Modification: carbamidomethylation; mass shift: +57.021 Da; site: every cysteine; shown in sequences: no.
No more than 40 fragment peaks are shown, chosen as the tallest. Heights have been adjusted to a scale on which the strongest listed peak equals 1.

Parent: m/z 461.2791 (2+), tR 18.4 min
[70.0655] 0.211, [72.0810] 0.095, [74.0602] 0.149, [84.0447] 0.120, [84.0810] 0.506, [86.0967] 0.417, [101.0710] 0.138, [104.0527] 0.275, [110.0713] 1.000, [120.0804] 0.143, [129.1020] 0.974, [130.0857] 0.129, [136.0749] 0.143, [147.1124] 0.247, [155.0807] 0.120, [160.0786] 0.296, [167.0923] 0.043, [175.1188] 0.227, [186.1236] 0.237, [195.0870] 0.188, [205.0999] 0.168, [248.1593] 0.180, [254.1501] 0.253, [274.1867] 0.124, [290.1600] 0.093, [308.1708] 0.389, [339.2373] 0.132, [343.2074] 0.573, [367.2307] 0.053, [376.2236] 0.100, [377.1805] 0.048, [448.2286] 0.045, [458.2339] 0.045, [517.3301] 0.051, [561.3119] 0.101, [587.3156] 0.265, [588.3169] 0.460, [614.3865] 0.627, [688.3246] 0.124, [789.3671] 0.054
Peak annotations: 147.1124 y1 +K, 248.1593 y2 +T, 517.3301 y5 +GVI, 614.3865 y6 +P, 376.2236 y7²⁺ +H, 308.1708 b3 +LGH, 561.3119 b6 +PGV, 129.1020 y1-H2O, 130.0857 y1-NH3, 290.1600 b3-H2O, 254.1501 internal PGV, 367.2307 internal PGVI, 70.0655 immonium P, 72.0810 immonium V, 74.0602 immonium T, 84.0810 immonium K-NH3, 86.0967 immonium L/I, 110.0713 immonium H
Candidates:
1. LGHPGVITK, probability 99%
Formula: C42H72N12O11
Precursor mass error: -0.8 ppm
Backbone bonds with an ion: 6 of 8
Neutral mass: 920.544 Da
Stretches of unproven order: L1-G2, G5-V6

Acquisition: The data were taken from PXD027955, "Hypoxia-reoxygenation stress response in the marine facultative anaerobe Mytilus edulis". Source species: Mytilus edulis. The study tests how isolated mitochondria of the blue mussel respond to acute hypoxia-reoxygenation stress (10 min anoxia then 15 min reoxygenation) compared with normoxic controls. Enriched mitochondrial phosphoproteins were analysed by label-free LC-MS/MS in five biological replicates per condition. Recorded for this sample: material: digestive gland mitochondria; extract: phosphoprotein enrichment; treatment: hypoxia-reoxygenation (10 min anoxia, 15 min reoxygenation). Cleaved with trypsin. Measurements were performed with Q Exactive as the instrument.